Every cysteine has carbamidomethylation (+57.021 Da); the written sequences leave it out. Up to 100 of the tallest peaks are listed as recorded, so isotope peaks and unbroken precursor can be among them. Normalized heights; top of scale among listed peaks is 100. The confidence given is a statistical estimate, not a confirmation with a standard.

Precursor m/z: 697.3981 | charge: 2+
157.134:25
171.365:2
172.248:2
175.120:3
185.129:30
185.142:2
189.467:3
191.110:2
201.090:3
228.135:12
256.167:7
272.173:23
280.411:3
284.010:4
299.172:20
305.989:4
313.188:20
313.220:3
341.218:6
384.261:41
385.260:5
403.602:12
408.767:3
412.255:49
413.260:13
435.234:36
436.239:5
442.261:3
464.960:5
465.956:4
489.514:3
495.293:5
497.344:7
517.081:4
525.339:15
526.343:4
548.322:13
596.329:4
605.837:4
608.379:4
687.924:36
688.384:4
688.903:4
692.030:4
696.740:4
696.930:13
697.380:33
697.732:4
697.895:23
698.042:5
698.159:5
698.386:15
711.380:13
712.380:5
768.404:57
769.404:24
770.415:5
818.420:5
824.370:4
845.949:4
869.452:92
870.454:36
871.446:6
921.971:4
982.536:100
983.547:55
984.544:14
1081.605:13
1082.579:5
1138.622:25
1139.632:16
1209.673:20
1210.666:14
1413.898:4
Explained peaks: 175.120 = y(1) +R | 272.173 = y(2) +P | 435.234 = y(3) +Y | 548.322 = y(4) +I | 711.380 = y(5) +Y | 768.404 = y(6) +G | 869.452 = y(7) +T | 982.536 = y(8) +L | 1081.605 = y(9) +V | 1138.622 = y(10) +G | 1209.673 = y(11) +A | 185.129 = b(2) +AL | 256.167 = b(3) +A | 313.188 = b(4) +G | 412.255 = b(5) +V | 525.339 = b(6) +L | 596.329 = y(11)-H2O++ | 608.379 = b(7)-H2O | 157.134 = a(2) | 384.261 = a(5) | 497.344 = a(6) | 688.384 = parent-H2O++ | 228.135 = int AGV | 341.218 = int LAGV | 413.260 = b(5) M+1 | 436.239 = y(3) M+1 | 526.343 = b(6) M+1 | 712.380 = y(5) M+1 | 769.404 = y(6) M+1 | 870.454 = y(7) M+1 | 983.547 = y(8) M+1 | 984.544 = y(8) M+2 | 1139.632 = y(10) M+1 | 1210.666 = y(11) M+1
Sequence: ALAGVLTGYIYPR (very high)
Mods: none; Formula: C66H104N16O17; Source protein: Torsin-1A (TOR1A, O14656); Species: Homo sapiens; Neutral mass: 1392.782 Da

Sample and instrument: Biological source: Homo sapiens. The fragmentation method was HCD.